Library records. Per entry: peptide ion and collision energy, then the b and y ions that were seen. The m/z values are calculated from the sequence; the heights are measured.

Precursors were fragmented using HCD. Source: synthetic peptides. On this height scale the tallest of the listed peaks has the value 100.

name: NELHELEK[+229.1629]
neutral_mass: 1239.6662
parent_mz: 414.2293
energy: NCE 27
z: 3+
moz: [244.093, 253.163, 312.143, 376.276, 442.756, 494.236, 499.298, 505.318, 563.819, 618.402, 623.278, 747.445]
int: [7, 2, 2, 100, 37, 2, 38, 57, 14, 18, 4, 20]
ion: ["b2", "y2^2+", "b5^2+", "y1", "y5^2+", "b4", "y6^2+", "y2", "y7^2+", "y3", "b5", "y4"]

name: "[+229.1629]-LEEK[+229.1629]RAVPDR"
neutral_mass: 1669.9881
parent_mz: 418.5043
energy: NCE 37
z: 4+
moz: [175.119, 194.103, 290.146, 343.254, 357.559, 372.238, 387.199, 395.917, 400.573, 428.940, 443.588, 461.290, 472.297, 479.802, 486.267, 499.633, 557.304, 600.357, 601.339]
int: [100, 6, 4, 47, 46, 14, 44, 6, 12, 11, 4, 3, 22, 13, 9, 57, 19, 2, 13]
ion: ["y1", "y3^2+", "y2", "b1", "y7^3+", "b5^3+", "y3", "b6^3+", "y8^3+", "b7^3+", "y9^3+", "b8^3+", "b2", "b4^2+", "y4", "b9^3+", "y5", "y8^2+", "b3"]

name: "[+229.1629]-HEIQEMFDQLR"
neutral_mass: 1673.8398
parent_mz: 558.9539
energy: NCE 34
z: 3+
moz: [175.119, 184.118, 248.639, 288.203, 305.182, 339.682, 367.229, 369.211, 405.202, 416.262, 433.732, 496.272, 499.252, 531.289, 609.356, 678.357, 737.414, 809.397, 866.457, 938.440, 997.497, 1066.499]
int: [14, 3, 25, 7, 19, 4, 38, 62, 2, 40, 48, 100, 3, 41, 61, 64, 12, 34, 13, 30, 2, 9]
ion: ["y1", "b1^2+", "b2^2+", "y2", "b3^2+", "y5^2+", "b1", "b4^2+", "y6^2+", "y3", "b5^2+", "b2", "b6^2+", "y4", "b3", "y5", "b4", "y6", "b5", "y7", "b6", "y8"]

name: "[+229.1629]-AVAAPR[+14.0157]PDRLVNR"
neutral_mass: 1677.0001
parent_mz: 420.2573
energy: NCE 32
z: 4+
moz: [175.119, 289.162, 290.503, 301.207, 329.211, 379.560, 388.230, 393.238, 400.276, 403.239, 405.263, 426.918, 430.933, 435.251, 459.941, 463.956, 471.313, 501.314, 501.970, 511.303, 520.310, 542.350, 568.836, 639.873, 689.407]
int: [24, 12, 4, 20, 75, 3, 23, 21, 53, 3, 6, 4, 3, 69, 13, 4, 100, 24, 20, 66, 4, 46, 6, 8, 5]
ion: ["y1", "y2", "y7^3+", "b1", "y5^2+", "y9^3+", "y3", "b9^3+", "b2", "y10^3+", "b6^2+", "y11^3+", "b10^3+", "y7^2+", "y12^3+", "b11^3+", "b3", "y4", "b12^3+", "b8^2+", "y8^2+", "b4", "y9^2+", "y11^2+", "y12^2+"]

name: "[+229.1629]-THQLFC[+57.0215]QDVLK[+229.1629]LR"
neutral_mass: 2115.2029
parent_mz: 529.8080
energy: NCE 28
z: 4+
moz: [175.119, 234.642, 288.203, 298.671, 323.234, 331.218, 355.213, 379.776, 420.915, 428.748, 429.310, 468.277, 469.938, 486.824, 508.763, 550.853, 596.005, 596.335, 610.343, 630.306, 630.868, 645.461, 704.403, 709.419, 758.545, 760.945, 824.974, 856.488, 972.640, 1100.699]
int: [7, 6, 2, 86, 1, 7, 29, 4, 3, 5, 32, 47, 3, 11, 2, 22, 1, 17, 1, 5, 66, 1, 100, 8, 1, 41, 5, 3, 1, 2]
ion: ["y1", "b2^2+", "y2", "b3^2+", "y3^2+", "b1", "b4^2+", "y4^2+", "y8^3+", "b5^2+", "y5^2+", "b2", "y9^3+", "y6^2+", "b6^2+", "y7^2+", "y12^3+", "b3", "b11^3+", "b8^2+", "y8^2+", "y3", "y9^2+", "b4", "y4", "y10^2+", "y11^2+", "b5", "y6", "y7"]